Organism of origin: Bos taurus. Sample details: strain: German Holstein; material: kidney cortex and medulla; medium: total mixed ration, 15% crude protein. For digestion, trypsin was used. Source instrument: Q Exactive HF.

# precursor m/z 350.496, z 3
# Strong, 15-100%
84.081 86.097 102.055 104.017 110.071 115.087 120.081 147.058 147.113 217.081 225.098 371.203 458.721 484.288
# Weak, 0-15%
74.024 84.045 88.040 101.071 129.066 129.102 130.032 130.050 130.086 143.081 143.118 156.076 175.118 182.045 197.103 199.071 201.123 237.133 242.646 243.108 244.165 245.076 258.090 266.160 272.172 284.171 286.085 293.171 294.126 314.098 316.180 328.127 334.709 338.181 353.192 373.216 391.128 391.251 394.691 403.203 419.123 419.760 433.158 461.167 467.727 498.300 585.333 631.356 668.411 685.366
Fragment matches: 147.113 y1 +K, 284.171 y2 +H, 371.203 y3 +S, 484.288 y4 +L, 242.646 y4++, 631.356 y5 +F, 316.180 y5++, 403.203 y6++ +C[+71.0371], 467.727 y7++ +E, 245.076 b2 +N[+0.9840]E, 419.123 b3 +C[+71.0371], 129.102 y1-H2O, 130.086 y1-NH3, 266.160 y2-H2O, 353.192 y3-H2O, 394.691 y6-NH3++, 458.721 y7-H2O++, 88.040 a1, 217.081 a2, 391.128 a3, 197.103 internal SH-CO, 201.123 internal LS, 225.098 internal SH, 338.181 internal LSH, 84.045 Imm-E-H2O, 84.081 Imm-K-NH3, 86.097 Imm-L/I, 102.055 Imm-E, 110.071 Imm-H, 120.081 Imm-F
Peptide candidates:
1. N[+0.9840]EC[+71.0371]FLSHK (confidence 99%)
Modifications: deamidation on N1 and propionamide on C3; Elemental formula: C45H68N12O15S; Theoretical neutral mass: 1048.4648 Da; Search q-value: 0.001; Protein: Albumin (ALB, P02769); Position in protein: 123-130; Measured neutral mass: 1048.466 Da